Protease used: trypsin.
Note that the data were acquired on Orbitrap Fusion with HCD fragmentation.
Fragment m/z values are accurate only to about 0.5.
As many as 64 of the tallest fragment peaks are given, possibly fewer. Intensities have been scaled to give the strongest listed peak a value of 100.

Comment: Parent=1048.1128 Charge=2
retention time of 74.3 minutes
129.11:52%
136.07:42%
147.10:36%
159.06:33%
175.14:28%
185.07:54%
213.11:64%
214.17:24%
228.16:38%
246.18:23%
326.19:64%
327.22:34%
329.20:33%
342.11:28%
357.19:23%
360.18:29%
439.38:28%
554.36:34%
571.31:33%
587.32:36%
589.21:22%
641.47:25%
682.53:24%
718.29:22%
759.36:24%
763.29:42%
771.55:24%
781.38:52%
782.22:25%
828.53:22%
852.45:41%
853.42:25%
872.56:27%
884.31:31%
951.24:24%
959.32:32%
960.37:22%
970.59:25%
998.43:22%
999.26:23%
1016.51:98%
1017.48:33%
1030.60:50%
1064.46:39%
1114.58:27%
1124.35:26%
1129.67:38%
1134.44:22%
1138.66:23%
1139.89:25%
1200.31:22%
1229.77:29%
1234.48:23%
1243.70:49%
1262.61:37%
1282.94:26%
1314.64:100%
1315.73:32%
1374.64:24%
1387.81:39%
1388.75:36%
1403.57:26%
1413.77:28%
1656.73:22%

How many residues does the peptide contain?
20 residues in total.

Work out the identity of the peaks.
147.10 = y1, 246.18 = y2, 360.18 = y3, 587.32 = y5, 759.36 = y7, 872.56 = y8, 959.32 = y9, 1016.51 = y10, 1129.67 = y11, 1243.70 = y12, 1314.64 = y13, 1413.77 = y14, 771.55 = y15²⁺, 1656.73 = y16, 213.11 = b2, 326.19 = b3, 439.38 = b4, 554.36 = b5, 682.53 = b6, 781.38 = b7, 852.45 = b8, 129.11 = y1-H2O, 228.16 = y2-H2O, 342.11 = y3-H2O, 185.07 = a2, 998.43 = y10-H2O or y19²⁺, 782.22 = b7 M+1, 853.42 = b8 M+1, 960.37 = y9 M+1, 1017.48 = y10 M+1, 1315.73 = y13 M+1

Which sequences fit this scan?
{"VILLDKVANLGSLGDQVNVK": "near certain"}

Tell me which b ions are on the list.
b2, b3, b4, b5, b6, b7 and b8.

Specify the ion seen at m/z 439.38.
mz=439.38; ion=b4; description=the first 4 residues (VILL), charge 1+